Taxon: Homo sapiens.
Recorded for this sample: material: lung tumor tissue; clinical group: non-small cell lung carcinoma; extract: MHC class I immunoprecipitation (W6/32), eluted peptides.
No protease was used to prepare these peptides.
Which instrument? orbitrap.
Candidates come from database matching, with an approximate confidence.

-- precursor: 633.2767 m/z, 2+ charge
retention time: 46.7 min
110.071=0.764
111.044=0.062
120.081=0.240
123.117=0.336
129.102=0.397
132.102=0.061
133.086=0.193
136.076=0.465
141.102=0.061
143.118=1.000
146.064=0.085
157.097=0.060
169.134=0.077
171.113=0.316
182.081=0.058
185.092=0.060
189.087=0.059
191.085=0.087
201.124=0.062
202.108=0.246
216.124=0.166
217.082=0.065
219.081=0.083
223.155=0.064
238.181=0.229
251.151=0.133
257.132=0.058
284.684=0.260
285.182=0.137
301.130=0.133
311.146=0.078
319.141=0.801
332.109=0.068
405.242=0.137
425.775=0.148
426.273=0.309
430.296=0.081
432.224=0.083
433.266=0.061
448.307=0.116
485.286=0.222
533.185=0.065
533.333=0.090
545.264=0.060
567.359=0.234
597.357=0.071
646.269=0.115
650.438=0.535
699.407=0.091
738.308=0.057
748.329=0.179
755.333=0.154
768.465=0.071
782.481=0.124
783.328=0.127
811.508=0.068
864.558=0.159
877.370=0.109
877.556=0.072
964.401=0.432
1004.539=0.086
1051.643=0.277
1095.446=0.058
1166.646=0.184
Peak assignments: y1 +Y (182.081) | y2 +H (319.141) | y3 +L (432.224) | y6 +DSN (748.329) | y7 +E (877.370) | y8 +S (964.401) | y9 +M (1095.446) | b2 +GL (171.113) | y2-H2O (301.130) | a2 (143.118) | int. SED (332.109) | immonium H (110.071) | immonium Y (136.076)
Putative IDs:
- GLMSEDSNLHY (prob. 99%)
Elemental formula: C53H80N14O20S
Mass error: -0.4 ppm
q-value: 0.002
Observed mass: 1264.539 Da
Residues the ladder does not order: G1-L2, D6-N8